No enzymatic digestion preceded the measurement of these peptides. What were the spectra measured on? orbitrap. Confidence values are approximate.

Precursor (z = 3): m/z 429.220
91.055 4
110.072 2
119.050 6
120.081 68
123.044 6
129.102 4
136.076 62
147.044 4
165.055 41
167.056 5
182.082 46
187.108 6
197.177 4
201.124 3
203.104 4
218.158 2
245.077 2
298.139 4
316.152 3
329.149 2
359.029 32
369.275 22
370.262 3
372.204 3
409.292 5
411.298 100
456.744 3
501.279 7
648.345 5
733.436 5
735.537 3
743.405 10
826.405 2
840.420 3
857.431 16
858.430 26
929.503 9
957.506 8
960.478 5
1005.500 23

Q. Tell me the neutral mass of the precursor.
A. 1284.638 Da, where the mass equals 3 times (m/z − 1.00728).

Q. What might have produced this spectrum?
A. RTKDIEDVFY (prob. 99%)

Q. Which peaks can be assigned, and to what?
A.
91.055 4 ?
110.072 2 ?
119.050 6 ?
120.081 68 immonium F
123.044 6 ?
129.102 4 ?
136.076 62 immonium Y
147.044 4 ?
165.055 41 ?
167.056 5 ?
182.082 46 y1
187.108 6 ?
197.177 4 ?
201.124 3 ?
203.104 4 ?
218.158 2 ?
245.077 2 int. ED
298.139 4 ?
316.152 3 ?
329.149 2 y2
359.029 32 ?
369.275 22 ?
370.262 3 ?
372.204 3 b6^2+
409.292 5 ?
411.298 100 ?
456.744 3 ?
501.279 7 b4
648.345 5 ?
733.436 5 ?
735.537 3 ?
743.405 10 b6
826.405 2 ?
840.420 3 b7-H2O
857.431 16 ?
858.430 26 b7
929.503 9 a8
957.506 8 b8
960.478 5 ?
1005.500 23 ?

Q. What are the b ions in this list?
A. b4, b6, b7 and b8.

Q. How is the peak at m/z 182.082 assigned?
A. At m/z 182.082: y1, corresponding to the last residue (Y), charge 1+.

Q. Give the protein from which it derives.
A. Serine/arginine-rich splicing factor 1 (SRSF1, Q07955), residues 28 to 37.

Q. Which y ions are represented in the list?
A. y1 and y2.